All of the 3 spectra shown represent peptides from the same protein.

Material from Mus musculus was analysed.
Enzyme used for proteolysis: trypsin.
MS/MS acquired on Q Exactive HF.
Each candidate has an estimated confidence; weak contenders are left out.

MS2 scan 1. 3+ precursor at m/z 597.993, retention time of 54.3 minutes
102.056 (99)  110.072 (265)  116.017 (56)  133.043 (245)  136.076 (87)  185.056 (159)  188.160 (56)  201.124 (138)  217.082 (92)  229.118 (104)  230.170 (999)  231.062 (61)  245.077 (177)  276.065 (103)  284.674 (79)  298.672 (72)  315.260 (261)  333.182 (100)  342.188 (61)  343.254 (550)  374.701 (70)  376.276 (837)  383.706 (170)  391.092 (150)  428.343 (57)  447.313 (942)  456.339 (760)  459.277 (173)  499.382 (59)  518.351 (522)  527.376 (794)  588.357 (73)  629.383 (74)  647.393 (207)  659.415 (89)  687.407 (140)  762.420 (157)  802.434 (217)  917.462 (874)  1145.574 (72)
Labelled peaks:
tag ion	230.170
y2+	447.313
b6+	917.462
y1+	376.276
b3+	527.376
b2+	456.339
b1+	343.254
y3+	518.351
a1+	315.260
immonium C(cam)	133.043
b5+	802.434
y4+	647.393
DE internal	245.077
y5+	762.420
C[+57.0215]DD internal	391.092
b4+	687.407
DL-CO internal	201.124
DL internal	229.118
C[+57.0215]D internal	276.065
immonium E	102.056
DE-CO internal	217.082
a4+	659.415
y4-H2O+	629.383
b8+	1145.574
DD internal	231.062
a3+	499.382
a2+	428.343
Possible peptides:
1. [+229.1629]-ILAC[+57.0215]DDLDEAAK[+229.1629]: confident

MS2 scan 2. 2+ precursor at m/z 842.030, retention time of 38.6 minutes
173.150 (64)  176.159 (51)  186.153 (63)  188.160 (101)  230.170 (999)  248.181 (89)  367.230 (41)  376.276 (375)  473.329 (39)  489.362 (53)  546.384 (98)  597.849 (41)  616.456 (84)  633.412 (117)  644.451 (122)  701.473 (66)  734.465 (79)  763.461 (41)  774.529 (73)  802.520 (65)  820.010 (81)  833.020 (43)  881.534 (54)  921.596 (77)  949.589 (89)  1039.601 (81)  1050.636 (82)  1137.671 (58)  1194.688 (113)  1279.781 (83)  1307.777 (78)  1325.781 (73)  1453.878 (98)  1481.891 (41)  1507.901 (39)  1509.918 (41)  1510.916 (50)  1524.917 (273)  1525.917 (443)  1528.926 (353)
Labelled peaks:
tag ion	230.170
y1+	376.276
b2+	644.451
y4+	633.412
b8+	1194.688
y3+	546.384
b5+	949.589
a2+	616.456
a9+	1279.781
b6+	1050.636
y8+	1039.601
y5+	734.465
b9+	1307.777
a5+	921.596
a4+	774.529
b3+	701.473
b4+	802.520
b7+	1137.671
y6+	881.534
y2+	489.362
p-H2O++	833.020
b8++	597.849
Possible peptides:
1. [+229.1629]-GK[+229.1629]GTFTSGLK[+229.1629]: confident

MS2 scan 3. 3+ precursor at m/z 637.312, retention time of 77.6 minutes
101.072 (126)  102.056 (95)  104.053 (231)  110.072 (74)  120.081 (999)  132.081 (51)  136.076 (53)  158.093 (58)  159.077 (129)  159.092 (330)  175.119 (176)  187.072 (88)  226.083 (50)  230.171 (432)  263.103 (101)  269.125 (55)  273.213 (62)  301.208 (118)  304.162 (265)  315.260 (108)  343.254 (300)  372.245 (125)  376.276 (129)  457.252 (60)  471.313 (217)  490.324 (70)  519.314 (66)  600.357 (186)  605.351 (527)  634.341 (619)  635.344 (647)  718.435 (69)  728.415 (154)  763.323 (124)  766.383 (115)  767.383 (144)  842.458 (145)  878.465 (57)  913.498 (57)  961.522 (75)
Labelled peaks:
immonium F	120.081
b3+	605.351
tag ion	230.171
immonium W	159.092
b1+	343.254
y2+	304.162
y1+	175.119
immonium Q	101.072
y6+	763.323
a1+	315.260
FD internal	263.103
immonium E	102.056
b6+	961.522
b2+	490.324
b4+	718.435
y1-NH3+	158.093
Possible peptides:
1. [+229.1629]-IFDLQDWSQEDER: confident

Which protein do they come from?
Succinate--CoA ligase [ADP-forming] subunit beta, mitochondrial (Sucla2, Q9Z2I9).

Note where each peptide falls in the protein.
GKGTFTSGLK (107-116), IFDLQDWSQEDER (288-300), ILACDDLDEAAK (427-438).

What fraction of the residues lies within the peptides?
35 of 463 residues (8%).